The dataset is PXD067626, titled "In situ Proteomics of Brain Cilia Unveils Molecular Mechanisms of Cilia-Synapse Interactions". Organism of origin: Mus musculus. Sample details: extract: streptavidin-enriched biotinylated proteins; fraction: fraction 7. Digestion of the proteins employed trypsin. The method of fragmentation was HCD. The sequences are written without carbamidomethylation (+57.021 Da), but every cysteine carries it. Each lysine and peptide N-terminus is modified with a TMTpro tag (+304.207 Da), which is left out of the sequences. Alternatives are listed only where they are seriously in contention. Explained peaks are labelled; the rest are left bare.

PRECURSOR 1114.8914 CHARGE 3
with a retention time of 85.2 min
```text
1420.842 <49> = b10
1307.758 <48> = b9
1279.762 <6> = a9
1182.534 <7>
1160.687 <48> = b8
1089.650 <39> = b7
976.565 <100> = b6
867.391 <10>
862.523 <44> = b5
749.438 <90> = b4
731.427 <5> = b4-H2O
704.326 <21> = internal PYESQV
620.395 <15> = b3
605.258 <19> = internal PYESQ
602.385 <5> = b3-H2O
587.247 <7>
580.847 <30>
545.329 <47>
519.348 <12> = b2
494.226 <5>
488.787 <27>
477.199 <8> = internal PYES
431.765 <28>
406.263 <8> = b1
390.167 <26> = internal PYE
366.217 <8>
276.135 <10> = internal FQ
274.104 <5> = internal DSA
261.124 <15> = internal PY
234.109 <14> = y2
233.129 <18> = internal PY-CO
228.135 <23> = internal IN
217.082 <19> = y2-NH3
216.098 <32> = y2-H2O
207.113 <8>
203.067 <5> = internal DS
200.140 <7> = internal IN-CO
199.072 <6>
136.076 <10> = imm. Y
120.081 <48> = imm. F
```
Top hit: TLTEINIAFLPYESQVYSLDSADSFQS 0.90
Modified residues: only the fixed ones | Precursor mass error: +0.2 ppm | Explained intensity: 80% | Backbone bonds with an ion: 11 of 26 | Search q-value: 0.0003 | Protein match: Syntaxin-binding protein 1 (Stxbp1, O08599) | Organism: Mus musculus | Cleavage: one end was not made by the enzyme | Residues the ladder does not order: P11-F25, Q26-S27